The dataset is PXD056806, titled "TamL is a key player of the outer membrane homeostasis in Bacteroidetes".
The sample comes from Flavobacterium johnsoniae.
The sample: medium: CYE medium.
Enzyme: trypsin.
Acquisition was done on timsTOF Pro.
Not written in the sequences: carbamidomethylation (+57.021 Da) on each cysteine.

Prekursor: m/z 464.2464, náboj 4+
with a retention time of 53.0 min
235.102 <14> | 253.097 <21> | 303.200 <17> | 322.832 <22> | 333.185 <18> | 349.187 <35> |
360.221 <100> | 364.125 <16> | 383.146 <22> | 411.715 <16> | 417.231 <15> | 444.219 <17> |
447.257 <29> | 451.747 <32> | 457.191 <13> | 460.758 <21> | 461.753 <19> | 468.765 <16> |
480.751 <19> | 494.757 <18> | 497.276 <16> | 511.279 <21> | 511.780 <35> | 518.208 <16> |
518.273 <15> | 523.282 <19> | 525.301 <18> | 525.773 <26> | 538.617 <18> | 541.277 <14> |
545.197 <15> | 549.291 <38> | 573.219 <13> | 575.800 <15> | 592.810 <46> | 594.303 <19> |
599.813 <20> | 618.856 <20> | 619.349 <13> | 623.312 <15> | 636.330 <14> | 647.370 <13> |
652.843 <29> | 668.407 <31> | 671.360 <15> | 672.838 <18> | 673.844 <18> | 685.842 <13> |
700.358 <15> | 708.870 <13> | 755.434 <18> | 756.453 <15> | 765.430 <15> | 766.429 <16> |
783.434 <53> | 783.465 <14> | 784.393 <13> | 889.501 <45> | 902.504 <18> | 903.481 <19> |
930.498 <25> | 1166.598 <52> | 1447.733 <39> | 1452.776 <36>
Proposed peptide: YTHDTIRPLSFYGGVK (0.99)
Bond coverage: 8 of 15
Measured neutral mass: 1852.956 Da
Residues whose order the peaks leave open: Y1-H3, D4-T5, I6-R7, P8-L9, G14-K16
Peak identities: 303.200 -> y3, 360.221 -> y4, 523.282 -> y5, 618.856 -> y11++, 1452.776 -> y13, 444.219 -> b7++, 549.291 -> b9++, 592.810 -> b10++, 1166.598 -> b10-H2O